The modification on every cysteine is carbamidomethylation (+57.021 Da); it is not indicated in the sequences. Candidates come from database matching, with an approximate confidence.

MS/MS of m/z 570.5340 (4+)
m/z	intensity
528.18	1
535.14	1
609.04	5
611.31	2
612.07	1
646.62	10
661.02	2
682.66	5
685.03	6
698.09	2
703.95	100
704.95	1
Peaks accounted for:
611.31	y9²⁺
646.62	y15³⁺ or y5
703.95	y17³⁺
Possible identities:
- GLGDIM(ox)NNKVFYQHPNLM(ox)R, probability 90%
Modifications: oxidation on M6 and oxidation on M18
Chemical formula: C99H155N29O29S2
Bond coverage: 2 of 18
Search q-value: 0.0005
Observed mass: 2278.107 Da

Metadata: The specimen is from Mus musculus. The sample was digested using trypsin. Which instrument and fragmentation? LTQ Orbitrap Discovery and CID. Fragments were measured at unit resolution, so match them within 0.5 m/z.